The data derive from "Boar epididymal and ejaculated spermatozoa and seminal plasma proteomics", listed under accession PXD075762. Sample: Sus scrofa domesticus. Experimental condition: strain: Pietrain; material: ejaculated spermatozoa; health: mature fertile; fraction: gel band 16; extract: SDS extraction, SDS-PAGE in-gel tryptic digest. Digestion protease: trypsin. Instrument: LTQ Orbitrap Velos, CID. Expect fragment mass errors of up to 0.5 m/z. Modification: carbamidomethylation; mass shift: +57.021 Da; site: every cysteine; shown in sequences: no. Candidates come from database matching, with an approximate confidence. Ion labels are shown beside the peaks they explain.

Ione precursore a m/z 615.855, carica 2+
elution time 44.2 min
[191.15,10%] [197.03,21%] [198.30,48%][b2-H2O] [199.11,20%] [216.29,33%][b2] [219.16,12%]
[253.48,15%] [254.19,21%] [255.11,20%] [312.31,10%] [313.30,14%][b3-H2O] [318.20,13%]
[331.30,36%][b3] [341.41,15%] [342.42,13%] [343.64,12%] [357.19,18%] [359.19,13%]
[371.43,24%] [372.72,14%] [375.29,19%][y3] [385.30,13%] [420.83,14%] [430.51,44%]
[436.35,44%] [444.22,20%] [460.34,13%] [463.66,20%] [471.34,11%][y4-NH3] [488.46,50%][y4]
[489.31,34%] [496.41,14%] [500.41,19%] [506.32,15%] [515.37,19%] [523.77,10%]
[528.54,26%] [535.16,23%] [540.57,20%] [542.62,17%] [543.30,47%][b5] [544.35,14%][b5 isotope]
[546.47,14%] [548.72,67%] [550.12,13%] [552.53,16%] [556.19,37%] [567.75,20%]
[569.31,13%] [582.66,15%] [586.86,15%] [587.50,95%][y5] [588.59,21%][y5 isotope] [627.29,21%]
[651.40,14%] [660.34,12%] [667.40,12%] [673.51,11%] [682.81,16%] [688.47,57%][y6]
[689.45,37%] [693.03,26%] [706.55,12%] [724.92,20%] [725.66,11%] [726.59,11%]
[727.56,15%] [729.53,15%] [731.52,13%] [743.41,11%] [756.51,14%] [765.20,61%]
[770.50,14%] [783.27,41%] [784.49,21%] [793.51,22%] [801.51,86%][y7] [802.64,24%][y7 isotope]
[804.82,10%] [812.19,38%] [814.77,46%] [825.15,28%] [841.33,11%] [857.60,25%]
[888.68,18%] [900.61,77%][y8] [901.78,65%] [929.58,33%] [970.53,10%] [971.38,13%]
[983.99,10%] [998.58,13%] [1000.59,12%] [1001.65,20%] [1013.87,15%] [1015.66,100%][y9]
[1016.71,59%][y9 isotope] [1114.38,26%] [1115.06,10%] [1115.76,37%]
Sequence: SKDVLTVLAER, probability 99%
Modified residues: none
Calculated monoisotopic mass: 1229.6980 Da
Intensity explained: 32%
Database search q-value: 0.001
Observed mass: 1229.695 Da
Residues whose order the peaks leave open: S1-K2, A9-R11